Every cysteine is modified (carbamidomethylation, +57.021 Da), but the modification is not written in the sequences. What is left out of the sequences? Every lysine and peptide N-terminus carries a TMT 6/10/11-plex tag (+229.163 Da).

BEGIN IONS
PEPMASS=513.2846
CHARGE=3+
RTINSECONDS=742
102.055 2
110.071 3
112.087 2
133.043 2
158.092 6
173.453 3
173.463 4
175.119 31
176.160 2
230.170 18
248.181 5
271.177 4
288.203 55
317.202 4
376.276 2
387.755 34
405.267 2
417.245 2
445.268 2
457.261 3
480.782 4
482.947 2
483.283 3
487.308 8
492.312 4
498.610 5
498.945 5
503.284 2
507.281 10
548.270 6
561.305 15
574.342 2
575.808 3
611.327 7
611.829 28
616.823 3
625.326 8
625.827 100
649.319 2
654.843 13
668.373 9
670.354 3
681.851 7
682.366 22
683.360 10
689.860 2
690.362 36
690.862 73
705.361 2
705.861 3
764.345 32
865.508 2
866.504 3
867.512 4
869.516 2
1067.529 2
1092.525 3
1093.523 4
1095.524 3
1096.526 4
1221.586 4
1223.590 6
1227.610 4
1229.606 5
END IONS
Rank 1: SACTDKELR
Match probability: 99%
Lower-ranked matches: none found
Modifications: only the fixed ones
Formula: C58[13C]8H114N16[15N]2O21S
Calculated mass: 1536.8336 Da
Bond coverage: 8 of 8
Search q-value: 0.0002
Protein: Testican-1 (SPOCK1, Q08629)
Protein positions: 196-204
Order not fixed by the main ion series: none
Explained peaks: 625.827 (b7^2+); 288.203 (y2); 387.755 (y4^2+); 764.345 (b5); 175.119 (y1); 682.366 (b8^2+); 230.170 (cleaved tag); 561.305 (b6^2+); 507.281 (p-H2O^3+); 487.308 (internal KE); 611.327 (y8^2+); 548.270 (b3); 158.092 (y1-NH3); 271.177 (y2-NH3); 317.202 (b1); 616.823 (b7-H2O^2+); 575.808 (y7^2+); 102.055 (imm(E)); 445.268 (y5^2+); 649.319 (b4); 112.087 (imm(R-NH3)); 133.043 (imm(C(cam))); 417.245 (y3); 574.342 (internal TDK)

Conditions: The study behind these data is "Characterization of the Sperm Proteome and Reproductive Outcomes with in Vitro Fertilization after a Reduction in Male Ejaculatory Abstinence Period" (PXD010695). Source species: Homo sapiens. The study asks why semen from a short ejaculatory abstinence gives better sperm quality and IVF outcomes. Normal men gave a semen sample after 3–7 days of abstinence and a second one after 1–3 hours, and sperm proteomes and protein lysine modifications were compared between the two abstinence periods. Cleaved with trypsin. Mass spectrometer Orbitrap Fusion, fragmentation HCD.